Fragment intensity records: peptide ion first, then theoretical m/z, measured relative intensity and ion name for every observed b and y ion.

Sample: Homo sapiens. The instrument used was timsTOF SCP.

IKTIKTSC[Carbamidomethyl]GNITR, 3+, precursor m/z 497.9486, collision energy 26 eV
x=276.167 y=25 y(2)
x=360.677 y=36 y(6) 2+
x=389.251 y=21 y(3)
x=454.716 y=100 y(8) 2+
x=495.276 y=41 b(9) 2+
x=518.764 y=51 y(9) 2+
x=560.315 y=45 y(5)
x=575.306 y=37 y(10) 2+
x=584.413 y=15 b(5)
x=625.830 y=34 y(11) 2+
x=689.877 y=35 y(12) 2+
x=807.378 y=24 y(7)
x=908.425 y=21 y(8)
x=1036.520 y=30 y(9)

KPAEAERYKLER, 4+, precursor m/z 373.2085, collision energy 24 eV
x=304.162 y=100 y(2)
x=417.246 y=58 y(3)
x=497.277 y=65 y(7) 2+
x=532.796 y=63 y(8) 2+
x=597.317 y=58 y(9) 2+
x=632.836 y=63 y(10) 2+
x=708.404 y=40 y(5)

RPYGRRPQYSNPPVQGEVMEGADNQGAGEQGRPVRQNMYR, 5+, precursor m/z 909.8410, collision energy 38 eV
x=393.728 y=100 b(6) 2+
x=688.353 y=91 b(11) 2+
x=834.940 y=49 b(14) 2+
x=859.929 y=38 y(15) 2+
x=867.425 y=22 y(6)
x=992.001 y=85 b(17) 2+

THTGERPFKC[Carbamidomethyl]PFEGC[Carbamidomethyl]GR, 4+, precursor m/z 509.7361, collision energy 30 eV
x=199.095 y=24 b(4) 2+
x=232.140 y=13 y(2)
x=239.114 y=16 b(2)
x=340.162 y=10 b(3)
x=341.667 y=19 b(6) 2+
x=390.193 y=36 b(7) 2+
x=392.171 y=21 y(3)
x=397.183 y=23 b(4)
x=449.193 y=22 y(4)
x=526.226 y=18 b(5)
x=527.775 y=18 b(9) 2+
x=578.235 y=100 y(5)
x=629.279 y=11 y(10) 2+
x=656.317 y=19 b(11) 2+
x=682.327 y=19 b(6)
x=725.304 y=31 y(6)
x=729.851 y=19 b(12) 2+
x=779.379 y=3 b(7)
x=794.372 y=10 b(13) 2+
x=822.356 y=24 y(7)
x=899.412 y=18 y(15) 2+

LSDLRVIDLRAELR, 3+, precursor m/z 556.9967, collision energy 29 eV
x=288.203 y=19 y(2)
x=293.171 y=9 b(5) 2+
x=316.150 y=3 b(3)
x=379.238 y=100 y(6) 2+
x=417.246 y=4 y(3)
x=488.283 y=6 y(4)
x=493.293 y=5 y(8) 2+
x=542.827 y=1 y(9) 2+
x=585.336 y=4 b(5)
x=591.354 y=8 b(10) 2+
x=626.872 y=7 b(11) 2+
x=644.384 y=6 y(5)
x=677.420 y=4 y(11) 2+
x=684.404 y=5 b(6)
x=691.394 y=10 b(12) 2+
x=734.933 y=5 y(12) 2+
x=747.936 y=4 b(13) 2+
x=797.488 y=4 b(7)
x=912.515 y=26 b(8)

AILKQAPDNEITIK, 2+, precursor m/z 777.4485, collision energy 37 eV
x=260.197 y=85 y(2)
x=298.213 y=69 b(3)
x=361.245 y=22 y(3)
x=426.307 y=57 b(4)
x=474.329 y=79 y(4)
x=554.366 y=64 b(5)
x=603.371 y=58 y(5)
x=625.403 y=100 b(6)
x=717.414 y=31 y(6)
x=929.494 y=54 y(8)
x=1000.531 y=56 y(9)
x=1128.589 y=46 y(10)
x=1256.684 y=42 y(11)

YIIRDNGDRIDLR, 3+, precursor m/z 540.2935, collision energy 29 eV
x=277.155 y=18 b(2)
x=288.203 y=100 y(2)
x=336.711 y=18 y(5) 2+
x=403.230 y=32 y(3)
x=422.735 y=23 y(7) 2+
x=479.757 y=55 y(8) 2+
x=516.314 y=15 y(4)
x=537.270 y=38 y(9) 2+
x=552.283 y=29 b(9) 2+
x=661.367 y=7 b(5)
x=666.339 y=85 b(11) 2+
x=671.863 y=16 y(11) 2+
x=722.881 y=7 b(12) 2+
x=728.405 y=17 y(12) 2+
x=947.458 y=7 b(8)

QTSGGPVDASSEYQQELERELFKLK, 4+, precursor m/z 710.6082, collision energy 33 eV
x=230.114 y=61 b(2)
x=388.292 y=61 y(3)
x=431.188 y=100 b(5)
x=528.241 y=36 b(6)
x=535.360 y=23 y(4)
x=588.361 y=62 y(9) 2+
x=627.310 y=32 b(7)
x=648.444 y=18 y(5)
x=716.912 y=36 y(11) 2+
x=742.337 y=34 b(8)
x=777.487 y=8 y(6)
x=780.941 y=48 y(12) 2+
x=813.374 y=31 b(9)
x=862.473 y=74 y(13) 2+
x=900.406 y=26 b(10)
x=926.994 y=59 y(14) 2+
x=970.510 y=58 y(15) 2+
x=1014.026 y=80 y(16) 2+
x=1049.544 y=39 y(17) 2+
x=1062.631 y=14 y(8)